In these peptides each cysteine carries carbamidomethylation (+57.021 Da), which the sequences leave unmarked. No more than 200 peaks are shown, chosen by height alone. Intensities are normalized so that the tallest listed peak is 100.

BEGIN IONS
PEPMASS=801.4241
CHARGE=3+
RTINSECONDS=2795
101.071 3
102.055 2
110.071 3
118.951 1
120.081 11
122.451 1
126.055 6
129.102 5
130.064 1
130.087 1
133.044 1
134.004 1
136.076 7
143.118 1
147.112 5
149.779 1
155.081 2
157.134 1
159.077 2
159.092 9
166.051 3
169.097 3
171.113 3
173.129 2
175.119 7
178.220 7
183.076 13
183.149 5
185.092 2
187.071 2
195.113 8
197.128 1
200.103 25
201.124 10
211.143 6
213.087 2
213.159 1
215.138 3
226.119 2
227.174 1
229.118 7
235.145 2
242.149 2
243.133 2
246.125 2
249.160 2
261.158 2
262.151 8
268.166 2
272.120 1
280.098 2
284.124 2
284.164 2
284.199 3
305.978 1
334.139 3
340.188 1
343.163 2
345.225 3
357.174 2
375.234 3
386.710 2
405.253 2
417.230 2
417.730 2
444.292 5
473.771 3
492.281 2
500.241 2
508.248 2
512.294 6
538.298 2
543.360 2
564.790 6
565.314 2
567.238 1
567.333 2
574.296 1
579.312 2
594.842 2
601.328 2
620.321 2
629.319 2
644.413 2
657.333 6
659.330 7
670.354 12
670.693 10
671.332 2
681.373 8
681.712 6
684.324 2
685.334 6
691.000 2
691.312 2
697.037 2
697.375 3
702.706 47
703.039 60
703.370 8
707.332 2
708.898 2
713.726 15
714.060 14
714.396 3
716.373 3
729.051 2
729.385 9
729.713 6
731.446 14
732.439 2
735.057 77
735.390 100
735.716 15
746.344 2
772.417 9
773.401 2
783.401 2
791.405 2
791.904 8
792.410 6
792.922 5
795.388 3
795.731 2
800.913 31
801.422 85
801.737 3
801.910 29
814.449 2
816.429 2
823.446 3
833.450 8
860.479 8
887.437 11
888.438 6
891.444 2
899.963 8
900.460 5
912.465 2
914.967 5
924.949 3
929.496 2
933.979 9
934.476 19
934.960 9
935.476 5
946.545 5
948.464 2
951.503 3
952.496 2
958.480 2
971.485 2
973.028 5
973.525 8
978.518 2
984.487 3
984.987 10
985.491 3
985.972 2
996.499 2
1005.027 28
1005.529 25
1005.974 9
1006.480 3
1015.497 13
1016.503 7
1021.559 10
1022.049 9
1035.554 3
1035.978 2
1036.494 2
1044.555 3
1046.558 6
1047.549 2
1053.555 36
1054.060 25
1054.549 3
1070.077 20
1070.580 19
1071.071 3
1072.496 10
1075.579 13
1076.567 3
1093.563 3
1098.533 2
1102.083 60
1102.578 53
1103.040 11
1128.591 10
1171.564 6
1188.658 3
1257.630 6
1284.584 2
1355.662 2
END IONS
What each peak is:
- y1, 175.119
- y2, 262.151
- y3, 375.234
- y4, 512.294
- y5, 659.330
- y6, 772.417
- y6^2, 386.710
- y7, 887.437
- y8, 1015.497
- y8^2, 508.248
- y9, 1128.591
- y9^2, 564.790
- y10, 1257.630
- y10^2, 629.319
- y15^2, 899.963
- y17^2, 1005.027
- y18^2, 1053.555
- y18^3, 702.706
- y19^2, 1102.083
- y19^3, 735.057
- b2, 200.103
- y7-CH4SO, 823.446
- y8-CH4SO, 951.503
- y10-H2O^2, 620.321
- y15-NH3^2, 891.444
- y17-CH4SO^2, 973.028
- y18-CH4SO^2, 1021.559
- y18-H2O^2, 1044.555
- y19-CH4SO^2, 1070.077
- y19-NH3^2, 1093.563
- b2-NH3, 183.076
- precursor^3, 801.422
- NLE internal, 357.174
- PPPI internal, 405.253
- PPPIS internal, 492.281
- imm(Q), 101.071
- imm(E), 102.055
- imm(H), 110.071
- y18^3 13C, 703.039
- y18^3 13C2, 703.370
- y19^3 13C, 735.390
- y19^3 13C2, 735.716
- y7 13C, 888.438
- y15^2 13C, 900.460
- y8-CH4SO 13C, 952.496
- y17-CH4SO^2 13C, 973.525
- y17^2 13C, 1005.529
- y8 13C, 1016.503
- y18-CH4SO^2 13C, 1022.049
- y18^2 13C, 1054.060
- y18^2 13C2, 1054.549
- y19-CH4SO^2 13C, 1070.580
- y19-CH4SO^2 13C2, 1071.071
- y19^2 13C, 1102.578
Leading candidate: AQPPPISLNNLELQDLM[Oxidation]HISR
P(correct): 99%
Modifications: oxidation on M17
Calculated monoisotopic mass: 2401.2424 Da
Mass error: +3.4 ppm
Share of listed intensity explained: 59%
Bonds covered: 14 of 20
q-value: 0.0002
Stretches of unproven order: A1-Q2, P5-I6, S7-L11

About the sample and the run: Sample details: run type: standard; material: synthetic tryptic peptide pool. Fragment spectra were generated by HCD and measured on Orbitrap Fusion ETD. Material: synthetic peptides.